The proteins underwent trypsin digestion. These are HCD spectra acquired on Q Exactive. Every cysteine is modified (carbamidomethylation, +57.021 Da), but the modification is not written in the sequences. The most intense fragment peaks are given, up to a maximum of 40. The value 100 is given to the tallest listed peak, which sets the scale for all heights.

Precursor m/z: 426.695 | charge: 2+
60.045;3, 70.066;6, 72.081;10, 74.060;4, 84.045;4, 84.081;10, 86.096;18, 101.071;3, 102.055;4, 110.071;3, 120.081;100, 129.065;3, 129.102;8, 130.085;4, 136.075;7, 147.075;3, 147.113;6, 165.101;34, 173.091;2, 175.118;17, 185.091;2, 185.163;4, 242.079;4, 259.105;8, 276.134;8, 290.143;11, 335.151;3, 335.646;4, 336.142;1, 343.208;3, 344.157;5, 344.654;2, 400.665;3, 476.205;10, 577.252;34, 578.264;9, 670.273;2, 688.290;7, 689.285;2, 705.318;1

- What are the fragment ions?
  {"T immonium": 74.060, "E-18 immonium": 84.045, "Q immonium": 101.071, "E immonium": 102.055, "F immonium": 120.081, "y1": 175.118, "b2-17": 259.105, "b2": 276.134, "y2": 290.143, "y6-18(2+)": 344.157, "y4": 476.205, "y5": 577.252, "y6-17": 688.290, "y6": 705.318}

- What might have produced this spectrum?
  FQTGEDR
Reliability: confident, 98%
Alternative assignments: nothing close

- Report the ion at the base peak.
  The ion F immonium gives the peak at m/z 120.081; it corresponds to the immonium ion of phenylalanine.

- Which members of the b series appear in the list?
  b2.

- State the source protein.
  Elongation factor 3A (YEF3, P16521), residues 760 to 766; it is shared, with other genes numbering 1.

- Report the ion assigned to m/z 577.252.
  m/z 577.252 is y5: the last 5 residues (TGEDR), charge 1+.